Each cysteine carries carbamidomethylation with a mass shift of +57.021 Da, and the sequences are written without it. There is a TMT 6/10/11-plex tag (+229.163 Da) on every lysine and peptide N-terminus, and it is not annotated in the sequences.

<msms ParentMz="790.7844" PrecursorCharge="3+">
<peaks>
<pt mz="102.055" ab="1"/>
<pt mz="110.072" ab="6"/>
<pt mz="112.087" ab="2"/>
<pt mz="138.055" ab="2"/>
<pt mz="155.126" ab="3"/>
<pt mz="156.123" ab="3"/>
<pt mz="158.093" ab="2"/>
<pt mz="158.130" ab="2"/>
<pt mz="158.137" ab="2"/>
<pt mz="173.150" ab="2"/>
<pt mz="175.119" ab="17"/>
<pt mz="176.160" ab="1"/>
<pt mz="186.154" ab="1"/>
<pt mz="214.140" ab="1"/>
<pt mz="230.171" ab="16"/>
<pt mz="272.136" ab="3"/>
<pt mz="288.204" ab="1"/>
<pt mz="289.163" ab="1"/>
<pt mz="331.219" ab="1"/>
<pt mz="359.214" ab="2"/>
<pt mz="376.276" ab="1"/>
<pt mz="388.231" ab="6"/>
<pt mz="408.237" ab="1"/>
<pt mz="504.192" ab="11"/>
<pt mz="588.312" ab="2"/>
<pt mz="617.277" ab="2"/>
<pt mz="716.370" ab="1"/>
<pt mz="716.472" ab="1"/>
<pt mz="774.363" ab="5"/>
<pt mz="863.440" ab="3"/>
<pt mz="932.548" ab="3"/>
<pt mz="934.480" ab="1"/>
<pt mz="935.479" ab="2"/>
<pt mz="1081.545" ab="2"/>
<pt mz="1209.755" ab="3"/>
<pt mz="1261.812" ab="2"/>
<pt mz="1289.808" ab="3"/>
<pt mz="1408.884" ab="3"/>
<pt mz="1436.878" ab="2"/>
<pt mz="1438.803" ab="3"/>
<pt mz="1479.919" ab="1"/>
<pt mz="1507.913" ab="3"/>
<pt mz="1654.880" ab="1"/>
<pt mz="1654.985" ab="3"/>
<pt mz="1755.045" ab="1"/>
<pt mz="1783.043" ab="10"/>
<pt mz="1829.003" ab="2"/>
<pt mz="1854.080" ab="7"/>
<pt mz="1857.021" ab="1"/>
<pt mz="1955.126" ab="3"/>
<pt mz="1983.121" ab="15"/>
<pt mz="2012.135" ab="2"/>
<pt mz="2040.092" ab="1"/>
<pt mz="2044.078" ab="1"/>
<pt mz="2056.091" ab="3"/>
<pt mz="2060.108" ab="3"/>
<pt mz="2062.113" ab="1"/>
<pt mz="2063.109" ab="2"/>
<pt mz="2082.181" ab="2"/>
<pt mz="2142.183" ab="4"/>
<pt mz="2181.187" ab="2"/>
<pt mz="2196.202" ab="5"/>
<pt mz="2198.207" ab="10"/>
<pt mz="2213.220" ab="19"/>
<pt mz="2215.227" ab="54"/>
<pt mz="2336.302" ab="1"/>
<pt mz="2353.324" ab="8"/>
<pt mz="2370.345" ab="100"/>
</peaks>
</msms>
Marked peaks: imm. E 102.06, imm. R-NH3 112.09, y1-NH3+ 158.09, y1+ 175.12, intact tag 230.17, y2-NH3+ 272.14, y2+ 289.16, a1+ 331.22, b1+ 359.21, y3+ 388.23, y5+ 588.31, y6+ 716.37, b2+ 716.47, y7+ 863.44, b4+ 932.55, y8+ 934.48, y9+ 1081.55, a5+ 1261.81, b5+ 1289.81, a6+ 1408.88, b6+ 1436.88, y10+ 1438.80, a7+ 1479.92, b7+ 1507.91, y12+ 1654.88, b8+ 1654.99, a9+ 1755.05, b9+ 1783.04, b10+ 1854.08, a11+ 1955.13, b11+ 1983.12, y13+ 2012.14, b12+ 2082.18, parent+ 2370.35
Best candidate: EKSEKFAFQAEVNR - 0.99
PTMs: only the fixed ones
Molecular formula: C98[13C]12H175N24[15N]3O30
Theoretical neutral mass: 2369.3312 Da
Precursor error: +0.1 ppm
Species: Homo sapiens
Observed mass: 2369.331 Da
Stretches of unproven order: S3-E4

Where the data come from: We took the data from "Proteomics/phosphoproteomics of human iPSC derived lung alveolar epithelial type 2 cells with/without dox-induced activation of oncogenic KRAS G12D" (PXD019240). Species sampled: Homo sapiens. Sample details: strain: iPSC line with NKX2-1 GFP and SFTPC tdTomato reporters; material: iPSC-derived alveolar epithelial type 2 cells; genotype: doxycycline-inducible KRAS G12D in AAVS1; extract: whole proteome; tmt mix: doxycycline vs vehicle. The digest was prepared with trypsin. Instrument for these spectra: Q Exactive HF-X. Fragment peaks have been charge-reduced to 1+ wherever their charge could be determined.